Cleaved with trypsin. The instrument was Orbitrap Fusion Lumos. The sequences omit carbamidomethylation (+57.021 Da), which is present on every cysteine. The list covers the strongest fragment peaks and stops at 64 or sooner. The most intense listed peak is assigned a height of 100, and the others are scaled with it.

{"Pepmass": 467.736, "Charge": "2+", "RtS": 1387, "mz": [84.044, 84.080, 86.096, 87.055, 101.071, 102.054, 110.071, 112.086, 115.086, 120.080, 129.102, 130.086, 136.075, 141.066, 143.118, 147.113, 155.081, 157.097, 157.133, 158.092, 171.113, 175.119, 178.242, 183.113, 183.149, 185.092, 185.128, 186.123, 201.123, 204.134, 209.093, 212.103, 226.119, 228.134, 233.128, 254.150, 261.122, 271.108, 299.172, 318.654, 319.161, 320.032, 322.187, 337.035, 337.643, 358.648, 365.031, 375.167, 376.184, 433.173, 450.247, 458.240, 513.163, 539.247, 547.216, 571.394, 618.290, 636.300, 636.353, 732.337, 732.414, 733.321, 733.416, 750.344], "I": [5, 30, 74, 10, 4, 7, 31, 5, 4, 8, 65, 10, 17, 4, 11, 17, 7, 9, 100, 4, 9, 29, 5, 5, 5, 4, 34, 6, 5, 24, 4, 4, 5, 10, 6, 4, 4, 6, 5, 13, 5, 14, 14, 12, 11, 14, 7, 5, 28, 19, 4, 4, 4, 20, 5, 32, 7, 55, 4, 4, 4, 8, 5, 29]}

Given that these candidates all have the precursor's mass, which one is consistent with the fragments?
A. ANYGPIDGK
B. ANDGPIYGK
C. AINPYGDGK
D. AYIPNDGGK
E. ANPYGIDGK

C, AINPYGDGK. Match counts for b and y ions: 3 for A, 2 for B, 10 for C, 3 for D and 3 for E.

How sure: very high
Fragment annotation: imm K-NH3 = 84.080, imm L/I = 86.096, imm N = 87.055, y1-H2O+ = 129.102, y1-NH3+ = 130.086, imm Y = 136.075, y1+ = 147.113, a2+ = 157.133, b2+ = 185.128, y2-H2O+ = 186.123, y2+ = 204.134, int NP = 212.103, int IN = 228.134, y5-H2O++ = 261.122, b3+ = 299.172, y6++ = 318.654, y3+ = 319.161, int NPY = 375.167, y4+ = 376.184, int PYGD = 433.173, y5+ = 539.247, y6-H2O+ = 618.290, y6+ = 636.300, y7-H2O+ = 732.337, y7-NH3+ = 733.321, y7+ = 750.344